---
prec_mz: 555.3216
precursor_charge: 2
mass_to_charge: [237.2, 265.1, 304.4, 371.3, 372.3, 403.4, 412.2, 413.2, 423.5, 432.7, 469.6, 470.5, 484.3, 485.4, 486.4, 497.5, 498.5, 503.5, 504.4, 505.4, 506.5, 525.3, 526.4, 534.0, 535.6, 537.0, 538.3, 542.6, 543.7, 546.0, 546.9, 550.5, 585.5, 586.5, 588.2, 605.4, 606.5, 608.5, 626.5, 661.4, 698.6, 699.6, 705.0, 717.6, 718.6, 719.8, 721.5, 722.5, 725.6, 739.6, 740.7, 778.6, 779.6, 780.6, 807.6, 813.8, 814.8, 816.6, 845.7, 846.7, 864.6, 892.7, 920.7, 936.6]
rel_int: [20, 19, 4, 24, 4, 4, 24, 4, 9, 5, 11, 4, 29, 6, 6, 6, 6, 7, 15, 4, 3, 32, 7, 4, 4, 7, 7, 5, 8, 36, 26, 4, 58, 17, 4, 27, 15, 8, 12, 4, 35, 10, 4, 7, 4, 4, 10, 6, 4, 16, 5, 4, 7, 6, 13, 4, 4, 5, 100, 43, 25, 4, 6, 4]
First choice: TYFITLPVR (99%)
Mods: none | Elemental formula: C54H84N12O13 | Calculated monoisotopic mass: 1108.6281 Da | Precursor error: +0.5 ppm | Bonds covered: 5 of 8 | Measured neutral mass: 1108.629 Da
Annotation: 845.7: y(7); 585.5: y(5); 846.7: y(7) 13C; 546.0: p-H2O^2; 698.6: y(6); 525.3: b(4); 484.3: y(4); 371.3: y(3); 412.2: b(3); 237.2: a(2); 265.1: b(2); 586.5: y(5) 13C; 739.6: b(6); 626.5: b(5); 699.6: y(6) 13C; 721.5: b(6)-H2O; 423.5: y(7)^2; 526.4: b(4) 13C; 485.4: y(4) 13C; 740.7: b(6) 13C; 413.2: b(3) 13C; 372.3: y(3) 13C

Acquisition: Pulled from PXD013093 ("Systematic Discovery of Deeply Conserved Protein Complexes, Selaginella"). Sample: Selaginella moellendorffii. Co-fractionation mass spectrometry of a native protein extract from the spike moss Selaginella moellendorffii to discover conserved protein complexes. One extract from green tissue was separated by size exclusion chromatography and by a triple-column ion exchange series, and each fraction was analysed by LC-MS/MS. Recorded for this sample: run type: fraction series; material: green tissue; extract: native protein extract, size exclusion chromatography; fraction: SEC fraction 04. Peptides were produced with trypsin as the protease. MS instrument: Orbitrap Fusion Lumos. Fragment masses are of low resolution, good to about 0.5 m/z.